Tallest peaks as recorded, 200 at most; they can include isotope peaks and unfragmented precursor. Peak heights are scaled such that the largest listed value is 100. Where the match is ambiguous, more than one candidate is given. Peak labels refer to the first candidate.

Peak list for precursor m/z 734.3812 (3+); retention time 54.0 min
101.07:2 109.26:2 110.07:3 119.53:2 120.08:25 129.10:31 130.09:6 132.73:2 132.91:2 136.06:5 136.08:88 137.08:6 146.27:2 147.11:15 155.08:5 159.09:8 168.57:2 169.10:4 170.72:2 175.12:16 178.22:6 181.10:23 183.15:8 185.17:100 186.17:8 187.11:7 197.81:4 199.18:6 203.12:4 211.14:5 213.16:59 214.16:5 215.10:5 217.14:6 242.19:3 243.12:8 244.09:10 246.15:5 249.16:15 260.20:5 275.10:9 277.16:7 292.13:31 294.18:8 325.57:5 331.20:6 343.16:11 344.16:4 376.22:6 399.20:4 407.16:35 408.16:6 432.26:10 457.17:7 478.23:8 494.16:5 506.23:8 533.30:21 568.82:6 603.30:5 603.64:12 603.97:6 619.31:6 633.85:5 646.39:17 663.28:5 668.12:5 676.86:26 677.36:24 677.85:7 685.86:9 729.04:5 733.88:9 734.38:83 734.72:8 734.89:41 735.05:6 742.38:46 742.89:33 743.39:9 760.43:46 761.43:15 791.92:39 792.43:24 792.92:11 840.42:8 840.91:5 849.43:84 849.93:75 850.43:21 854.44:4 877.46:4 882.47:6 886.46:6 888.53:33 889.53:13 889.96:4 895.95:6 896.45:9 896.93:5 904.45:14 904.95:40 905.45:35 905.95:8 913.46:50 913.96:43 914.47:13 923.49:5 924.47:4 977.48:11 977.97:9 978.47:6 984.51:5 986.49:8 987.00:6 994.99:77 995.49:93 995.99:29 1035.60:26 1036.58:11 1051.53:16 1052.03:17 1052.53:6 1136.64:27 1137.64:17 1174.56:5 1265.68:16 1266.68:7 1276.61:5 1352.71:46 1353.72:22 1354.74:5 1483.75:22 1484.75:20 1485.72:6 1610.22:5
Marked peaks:
* 101.07 = imm(Q)
* 120.08 = imm(F)
* 136.08 = imm(Y)
* 137.08 = imm(Y) M+1
* 169.10 = internal-SV-H2O
* 175.12 = y(1)+
* 185.17 = a(2)+
* 186.17 = a(2)+ M+1
* 187.11 = internal-SV
* 213.16 = b(2)+
* 214.16 = b(2)+ M+1
* 215.10 = internal-DV
* 244.09 = internal-QD
* 246.15 = y(2)+
* 249.16 = internal-LY-CO
* 277.16 = internal-LY
* 292.13 = internal-YQ
* 343.16 = internal-QDV
* 344.16 = internal-QDV M+1
* 376.22 = b(3)+
* 407.16 = internal-YQD
* 408.16 = internal-YQD M+1
* 432.26 = y(4)+
* 506.23 = internal-YQDV
* 533.30 = y(5)+
* 568.82 = y(10)++
* 619.31 = b(5)+
* 646.39 = y(6)+
* 676.86 = y(12)++
* 677.36 = y(12)++ M+1
* 734.38 = precursor+++
* 734.72 = precursor+++ M+1
* 735.05 = precursor+++ M+2
* 742.38 = y(13)++
* 742.89 = y(13)++ M+1
* 743.39 = y(13)++ M+2
* 760.43 = y(7)+
* 761.43 = y(7)+ M+1
* 791.92 = y(14)++
* 792.43 = y(14)++ M+1
* 840.42 = y(15)-H2O++
* 888.53 = y(8)+
* 889.53 = y(8)+ M+1
* 904.45 = y(16)-H2O++
* 904.95 = y(16)-NH3++
* 905.45 = y(16)-NH3++ M+1
* 905.95 = y(16)-NH3++ M+2
* 913.46 = y(16)++
* 913.96 = y(16)++ M+1
* 914.47 = y(16)++ M+2
* 986.49 = y(17)-NH3++
* 994.99 = y(17)++
* 995.49 = y(17)++ M+1
* 995.99 = y(17)++ M+2
* 1035.60 = y(9)+
* 1051.53 = y(18)++
* 1052.03 = y(18)++ M+1
* 1052.53 = y(18)++ M+2
* 1136.64 = y(10)+
* 1137.64 = y(10)+ M+1
* 1265.68 = y(11)+
* 1266.68 = y(11)+ M+1
* 1352.71 = y(12)+
* 1353.72 = y(12)+ M+1
* 1483.75 = y(13)+
* 1484.75 = y(13)+ M+1
Hits:
1. VLYQDVMSETFKNLTSVAR (prob. 99%)
PTMs: none | Chemical formula: C97H157N25O31S | Monoisotopic mass: 2200.1198 Da | Precursor mass error: +0.9 ppm | Matched intensity: 71% | Observed mass: 2200.122 Da

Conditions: Sample details: run type: standard. The data were collected using HCD fragmentation. No biological sample was used; the peptides were synthesised.